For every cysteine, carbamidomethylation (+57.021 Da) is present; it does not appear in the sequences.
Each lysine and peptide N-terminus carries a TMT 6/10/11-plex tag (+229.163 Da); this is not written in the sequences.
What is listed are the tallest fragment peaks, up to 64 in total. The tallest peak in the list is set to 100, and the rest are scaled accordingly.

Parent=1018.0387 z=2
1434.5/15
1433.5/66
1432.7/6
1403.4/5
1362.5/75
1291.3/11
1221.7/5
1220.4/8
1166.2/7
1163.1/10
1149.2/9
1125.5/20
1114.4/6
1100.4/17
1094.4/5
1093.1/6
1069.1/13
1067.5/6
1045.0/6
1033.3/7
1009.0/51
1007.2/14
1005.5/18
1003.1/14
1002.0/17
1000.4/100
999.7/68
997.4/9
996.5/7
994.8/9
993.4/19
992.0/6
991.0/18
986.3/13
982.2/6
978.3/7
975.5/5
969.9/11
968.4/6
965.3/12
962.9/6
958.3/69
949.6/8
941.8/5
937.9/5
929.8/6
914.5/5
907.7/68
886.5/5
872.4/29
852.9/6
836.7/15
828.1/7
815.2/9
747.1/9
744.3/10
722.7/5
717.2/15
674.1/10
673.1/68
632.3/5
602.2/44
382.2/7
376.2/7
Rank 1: AFLADPSAFAAAAPAAAATT
How sure: 0.90
Modified residues: only the fixed ones | Theoretical neutral mass: 2034.0625 Da | Matched intensity: 34% | From protein: Large ribosomal subunit protein uL10 (Rplp0, P14869) | Position in protein: 267-286 | Protein's organism: Mus musculus | Specificity: one end was not made by the enzyme
Explained peaks: 602.2 = y7 | 632.3 = b4 | 673.1 = y8 | 674.1 = y8 M+1 | 744.3 = y9 | 747.1 = b5 | 815.2 = y10 | 1009.0 = prec-H2O^2 | 1033.3 = y12 | 1220.4 = b10 | 1362.5 = b12 | 1403.4 = y16 | 1433.5 = b13 | 1434.5 = b13 M+1

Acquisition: The sample derives from Mus musculus. The protease used was trypsin. Frag. method: CID. The fragment scans are low resolution (about ±0.5 m/z).